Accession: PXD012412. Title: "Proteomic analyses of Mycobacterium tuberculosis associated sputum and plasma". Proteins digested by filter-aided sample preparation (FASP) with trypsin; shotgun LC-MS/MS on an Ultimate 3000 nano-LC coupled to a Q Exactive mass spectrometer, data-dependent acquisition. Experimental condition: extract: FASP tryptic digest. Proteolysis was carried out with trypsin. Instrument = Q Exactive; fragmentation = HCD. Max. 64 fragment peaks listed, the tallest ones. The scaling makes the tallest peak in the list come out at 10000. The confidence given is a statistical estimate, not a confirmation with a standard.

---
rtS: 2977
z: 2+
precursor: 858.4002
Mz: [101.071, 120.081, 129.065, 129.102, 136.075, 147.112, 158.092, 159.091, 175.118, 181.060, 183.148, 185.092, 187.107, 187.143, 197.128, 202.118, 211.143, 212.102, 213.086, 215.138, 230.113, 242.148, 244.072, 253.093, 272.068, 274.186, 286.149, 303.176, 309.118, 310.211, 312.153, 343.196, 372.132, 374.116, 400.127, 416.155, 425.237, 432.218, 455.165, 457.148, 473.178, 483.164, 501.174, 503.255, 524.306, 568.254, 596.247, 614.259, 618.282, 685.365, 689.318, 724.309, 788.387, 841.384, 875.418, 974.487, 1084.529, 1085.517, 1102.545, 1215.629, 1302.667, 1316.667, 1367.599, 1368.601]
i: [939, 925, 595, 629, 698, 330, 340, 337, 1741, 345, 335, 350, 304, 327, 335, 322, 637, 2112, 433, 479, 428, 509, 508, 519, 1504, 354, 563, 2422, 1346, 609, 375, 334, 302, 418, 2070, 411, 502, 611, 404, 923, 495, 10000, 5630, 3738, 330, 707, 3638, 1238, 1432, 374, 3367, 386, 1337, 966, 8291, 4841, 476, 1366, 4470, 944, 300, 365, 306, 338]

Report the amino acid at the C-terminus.
Arginine, i.e. R.

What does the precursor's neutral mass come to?
The value is 1714.786 Da, the product of (m/z − 1.00728) and 2.

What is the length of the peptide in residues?
Its length is 15 residues.

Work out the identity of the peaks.
175.12 y1+ +R | 303.18 y2+ +Q | 432.22 y3+ +E | 503.26 y4+ +A | 618.28 y5+ +D | 689.32 y6+ +A | 788.39 y7+ +V | 875.42 y8+ +S | 974.49 y9+ +V | 1102.55 y10+ +Q | 1215.63 y11+ +L | 1316.67 y12+ +T | 272.07 b2+ +[Gln->pyro-Glu]-QC[Carbamidomethyl] | 400.13 b3+ +Q | 501.17 b4+ +T | 614.26 b5+ +L | 841.38 b7+ +QV | 158.09 y1-NH3+ | 286.15 y2-NH3+ | 1084.53 y10-H2O+ | 1085.52 y10-NH3+ | 483.16 b4-H2O+ | 596.25 b5-H2O+ | 724.31 b6-H2O+ | 244.07 a2+ | 372.13 a3+ | 473.18 a4+ | 187.11 internal VS | 187.14 internal TL-CO | 197.13 internal TL-H2O | 202.12 internal QT-CO | 212.10 internal QT-H2O | 215.14 internal TL | 230.11 internal QT | 242.15 internal LQ | 343.20 internal QTL | 101.07 imm. Q

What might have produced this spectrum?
{"[Gln->pyro-Glu]-QC[Carbamidomethyl]QTLQVSVADAEQR": "99%"}

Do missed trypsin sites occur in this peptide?
No.

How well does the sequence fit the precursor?
That is an error of -5.0 ppm, since the calculated m/z is 858.4045.

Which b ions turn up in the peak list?
b2, b3, b4, b5 and b7.

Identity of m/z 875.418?
m/z 875.418 is y8+: the last 8 residues (SVADAEQR), charge 1+.